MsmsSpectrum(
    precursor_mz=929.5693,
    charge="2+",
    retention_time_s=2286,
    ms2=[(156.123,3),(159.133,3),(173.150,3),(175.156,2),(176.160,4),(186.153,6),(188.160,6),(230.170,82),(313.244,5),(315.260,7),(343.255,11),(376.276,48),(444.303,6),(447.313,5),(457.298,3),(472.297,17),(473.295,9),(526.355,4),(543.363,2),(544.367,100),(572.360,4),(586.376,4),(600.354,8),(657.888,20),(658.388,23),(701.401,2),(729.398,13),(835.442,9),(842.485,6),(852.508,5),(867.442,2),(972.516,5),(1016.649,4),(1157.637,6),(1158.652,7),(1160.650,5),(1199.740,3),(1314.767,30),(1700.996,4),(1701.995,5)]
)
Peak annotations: y3 = 544.367 | tag ion = 230.170 | y1 = 376.276 | b7 = 1314.767 | b7 2+ iso1 = 658.388 | b7 2+ = 657.888 | b2 = 472.297 | b4 = 729.398 | b1 = 343.255 | int(K[TMT6plex]D) = 473.295 | b3 = 600.354 | a1 = 315.260 | b5 = 842.485 | a2 = 444.303 | y2 = 447.313 | int(LK[TMT6plex]D) = 586.376 | a3 = 572.360 | y3-H2O = 526.355 | y5 = 1016.649 | b6 = 1199.740 | a4 = 701.401
Match: [TMT6plex]-LEQELK[TMT6plex]DPAK[TMT6plex] (confidence 0.99)
Modified residues: a TMT 6/10/11-plex tag on the N-terminus, a TMT 6/10/11-plex tag on K6 and a TMT 6/10/11-plex tag on K10 | Share of listed intensity explained: 82% | Backbone bonds with an ion: 9 of 9 | Protein match: DCN1-like protein 2 (Dcun1d2, Q8BZJ7) | Measured neutral mass: 1857.124 Da | Residues the ladder does not order: none

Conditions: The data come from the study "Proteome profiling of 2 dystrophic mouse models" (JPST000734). This sample is of Mus musculus origin. Sample conditions: strain: C57BL/6 background; material: tibialis anterior muscle; health: mixed: healthy and Duchenne muscular dystrophy models; time: 16 weeks of age; multiplexed genotypes: wild type, mdx, mdx52 (3 mice each); fraction: IEF fraction 59. The peptides result from digestion with trypsin. Run on Q Exactive, fragmented with HCD.